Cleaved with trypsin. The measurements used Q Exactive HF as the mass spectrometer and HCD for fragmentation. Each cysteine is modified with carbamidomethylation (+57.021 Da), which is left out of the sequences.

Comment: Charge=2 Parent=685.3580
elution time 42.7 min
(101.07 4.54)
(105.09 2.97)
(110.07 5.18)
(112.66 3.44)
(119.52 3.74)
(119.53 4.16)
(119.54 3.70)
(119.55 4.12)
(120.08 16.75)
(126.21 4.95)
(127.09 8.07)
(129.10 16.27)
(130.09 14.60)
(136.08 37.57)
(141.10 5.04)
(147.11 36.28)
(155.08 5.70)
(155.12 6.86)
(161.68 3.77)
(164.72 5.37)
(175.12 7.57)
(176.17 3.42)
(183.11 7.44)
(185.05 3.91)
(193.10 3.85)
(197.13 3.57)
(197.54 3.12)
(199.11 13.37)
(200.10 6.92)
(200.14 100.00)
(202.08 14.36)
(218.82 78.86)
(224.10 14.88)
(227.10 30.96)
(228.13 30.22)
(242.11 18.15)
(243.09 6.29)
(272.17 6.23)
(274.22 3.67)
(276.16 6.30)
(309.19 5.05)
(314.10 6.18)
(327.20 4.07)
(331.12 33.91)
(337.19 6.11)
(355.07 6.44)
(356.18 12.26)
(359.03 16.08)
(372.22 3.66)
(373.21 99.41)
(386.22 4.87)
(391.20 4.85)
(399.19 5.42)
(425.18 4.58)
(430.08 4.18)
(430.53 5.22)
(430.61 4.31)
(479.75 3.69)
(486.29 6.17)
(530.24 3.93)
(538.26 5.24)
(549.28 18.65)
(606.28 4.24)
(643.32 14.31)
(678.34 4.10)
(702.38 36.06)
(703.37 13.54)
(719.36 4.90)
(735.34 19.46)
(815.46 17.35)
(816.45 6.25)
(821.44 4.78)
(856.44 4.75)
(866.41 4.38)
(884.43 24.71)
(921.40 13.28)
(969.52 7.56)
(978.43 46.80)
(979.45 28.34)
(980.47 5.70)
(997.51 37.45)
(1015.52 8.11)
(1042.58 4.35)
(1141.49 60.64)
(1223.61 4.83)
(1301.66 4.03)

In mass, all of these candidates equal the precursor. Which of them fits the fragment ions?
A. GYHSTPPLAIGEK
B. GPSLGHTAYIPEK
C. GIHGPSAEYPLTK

It's B: GPSLGHTAYIPEK. The matched b and y ions number 3 for A, 13 for B and 4 for C.

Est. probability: 99%
Peaks accounted for: 373.21 y3, 136.08 imm Y, 997.51 b10, 147.11 y1, 702.38 y6-H2O, 884.43 b9, 549.28 b6, 242.11 b3, 129.10 y1-H2O, 224.10 b3-H2O, 130.09 y1-NH3, 703.37 y6-NH3, 356.18 y3-NH3, 1015.52 y9, 127.09 a2, 969.52 a10, 276.16 y2, 486.29 y4, 337.19 b4-H2O, 155.08 b2, 110.07 imm H, 1223.61 b12, 821.44 y7, 479.75 y8++